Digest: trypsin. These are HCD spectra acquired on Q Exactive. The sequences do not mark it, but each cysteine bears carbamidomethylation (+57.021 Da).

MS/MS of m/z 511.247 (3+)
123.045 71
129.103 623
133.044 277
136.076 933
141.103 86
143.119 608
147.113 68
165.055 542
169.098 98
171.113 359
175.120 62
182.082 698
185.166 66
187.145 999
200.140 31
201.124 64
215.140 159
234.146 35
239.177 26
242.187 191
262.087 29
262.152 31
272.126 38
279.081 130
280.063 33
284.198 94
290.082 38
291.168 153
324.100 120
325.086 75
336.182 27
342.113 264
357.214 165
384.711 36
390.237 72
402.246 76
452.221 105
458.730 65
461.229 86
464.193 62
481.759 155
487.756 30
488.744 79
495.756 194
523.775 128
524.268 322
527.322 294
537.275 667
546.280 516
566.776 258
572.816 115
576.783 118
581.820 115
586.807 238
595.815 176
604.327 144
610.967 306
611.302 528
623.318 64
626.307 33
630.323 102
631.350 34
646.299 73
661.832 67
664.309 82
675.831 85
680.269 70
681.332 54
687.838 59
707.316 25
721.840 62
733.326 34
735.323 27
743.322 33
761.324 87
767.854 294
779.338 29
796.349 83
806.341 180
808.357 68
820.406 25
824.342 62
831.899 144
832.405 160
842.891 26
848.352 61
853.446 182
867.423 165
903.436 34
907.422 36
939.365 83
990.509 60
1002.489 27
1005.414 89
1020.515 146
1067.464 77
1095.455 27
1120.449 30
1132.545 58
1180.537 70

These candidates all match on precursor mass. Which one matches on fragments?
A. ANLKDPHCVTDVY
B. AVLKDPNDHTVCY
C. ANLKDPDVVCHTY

Choose B, AVLKDPNDHTVCY. The b and y ion matches total 2 for A, 13 for B and 3 for C.

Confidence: 99%
Annotated peaks: 133.044 (immonium C(cam)), 136.076 (immonium Y), 143.119 (a2), 171.113 (b2), 182.082 (y1), 284.198 (b3), 342.113 (y2), 357.214 (int LKD), 464.193 (int PNDH), 495.756 (b9++), 527.322 (b5), 537.275 (b10-H2O++), 546.280 (b10++), 586.807 (b11-H2O++), 595.815 (b11++), 664.309 (int PNDHTV), 675.831 (b12++), 721.840 (y12-H2O++), 853.446 (b8), 990.509 (b9), 1005.414 (y8), 1120.449 (y9)